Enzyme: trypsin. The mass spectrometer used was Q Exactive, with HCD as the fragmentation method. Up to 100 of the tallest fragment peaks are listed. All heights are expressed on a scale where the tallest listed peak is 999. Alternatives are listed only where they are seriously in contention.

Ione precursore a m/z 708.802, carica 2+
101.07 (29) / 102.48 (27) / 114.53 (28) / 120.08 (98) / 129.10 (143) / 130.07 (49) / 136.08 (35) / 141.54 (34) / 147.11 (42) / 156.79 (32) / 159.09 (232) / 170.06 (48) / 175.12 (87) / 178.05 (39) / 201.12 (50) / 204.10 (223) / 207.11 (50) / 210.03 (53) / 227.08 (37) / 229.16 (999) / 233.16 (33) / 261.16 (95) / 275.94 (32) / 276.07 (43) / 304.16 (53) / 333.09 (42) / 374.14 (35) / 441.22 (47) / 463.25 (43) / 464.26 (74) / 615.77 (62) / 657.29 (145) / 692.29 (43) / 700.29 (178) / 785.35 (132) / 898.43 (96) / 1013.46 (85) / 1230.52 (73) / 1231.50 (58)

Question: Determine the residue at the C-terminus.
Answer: Arginine, i.e. R.

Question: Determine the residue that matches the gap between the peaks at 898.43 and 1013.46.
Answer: The gap equals 115.03 and corresponds to aspartate (D), which has a residue mass of 115.03.

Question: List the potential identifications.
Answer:
  WGC[Carbamidomethyl]DLQSEHER 99%

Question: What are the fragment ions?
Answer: Q immonium at 101.07, W immonium at 159.09, y(1)+ at 175.12, y(2)+ at 304.16, internal GC[Carbamidomethyl]D at 333.09, y(3)+ at 441.22, y(10)++ at 615.77, y(5)+ at 657.29, precursor-NH3++ at 700.29, y(6)+ at 785.35, y(7)+ at 898.43, y(8)+ at 1013.46, y(10)+ at 1230.52

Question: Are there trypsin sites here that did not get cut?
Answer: It has none.

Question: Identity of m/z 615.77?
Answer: Assignment for m/z 615.77: y(10)++, i.e. the last 10 residues (GCDLQSEHER), charge 2+.

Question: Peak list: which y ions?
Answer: y1, y2, y3, y5, y6, y7, y8 and y10.

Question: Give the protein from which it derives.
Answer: asparagine--tRNA ligase (AXG93_4530s1270, A0A176VWA0), residues 502 to 512; it is shared, with other genes numbering 1.